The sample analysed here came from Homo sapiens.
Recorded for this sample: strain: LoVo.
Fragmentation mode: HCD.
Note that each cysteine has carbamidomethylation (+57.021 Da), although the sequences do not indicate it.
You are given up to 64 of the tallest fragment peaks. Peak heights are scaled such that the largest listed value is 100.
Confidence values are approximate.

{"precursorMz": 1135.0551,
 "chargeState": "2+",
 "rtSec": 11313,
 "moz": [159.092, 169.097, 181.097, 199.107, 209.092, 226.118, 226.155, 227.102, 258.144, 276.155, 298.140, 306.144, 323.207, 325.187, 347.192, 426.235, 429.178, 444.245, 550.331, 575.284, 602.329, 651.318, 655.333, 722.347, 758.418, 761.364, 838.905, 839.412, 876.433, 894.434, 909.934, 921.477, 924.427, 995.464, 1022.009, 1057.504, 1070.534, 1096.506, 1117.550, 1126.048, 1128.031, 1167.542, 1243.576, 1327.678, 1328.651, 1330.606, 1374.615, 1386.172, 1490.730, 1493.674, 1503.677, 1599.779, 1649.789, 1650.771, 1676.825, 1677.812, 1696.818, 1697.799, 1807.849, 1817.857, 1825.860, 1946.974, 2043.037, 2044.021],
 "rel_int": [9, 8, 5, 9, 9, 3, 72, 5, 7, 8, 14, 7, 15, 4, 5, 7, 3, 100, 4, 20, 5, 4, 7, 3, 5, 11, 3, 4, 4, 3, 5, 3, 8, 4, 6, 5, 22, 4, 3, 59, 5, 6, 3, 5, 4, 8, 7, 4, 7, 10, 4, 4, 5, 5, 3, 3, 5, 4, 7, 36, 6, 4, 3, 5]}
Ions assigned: 276.155 (y2 +EK), 347.192 (y3 +A), 444.245 (y4 +P), 575.284 (y5 +M), 761.364 (y6 +W), 924.427 (y7 +Y), 995.464 (y8 +A), 1096.506 (y9 +T), 1167.542 (y10 +A), 1330.606 (y11 +Y), 1493.674 (y12 +Y), 1817.857 (y16), 1022.009 (y18^2+ +PK), 1070.534 (y19^2+ +P), 227.102 (b2 +EP), 1825.860 (b16), 258.144 (y2-18), 426.235 (y4-18), 209.092 (b2-18), 306.144 (b3-18), 602.329 (b6-18), 758.418 (b8-18), 921.477 (b9-18), 1327.678 (b13-18), 1328.651 (b13-17), 1490.730 (b14-18), 838.905 (b15-18^2+), 1807.849 (b16-18), 199.107 (a2), 1126.048 (precursor-18^2+), 169.097 (internal PA), 226.118 (internal PAG), 226.155 (internal PK), 298.140 (internal PAE), 323.207 (internal PPK), 325.187 (internal PAGV), 429.178 (internal MPAE), 550.331 (internal PKPAGV), 159.092 (imm(W)), 839.412 (b15-18^2+ M+1)
Suggested sequence: EPPKPAGVYYATAYWMPAEK (confident)
Mass error: +1.4 ppm | Share of listed intensity explained: 84% | Bond coverage: 14 of 19 | Observed mass: 2268.096 Da | Order not shown by the fragments: P3-K4, P5-V8, E19-K20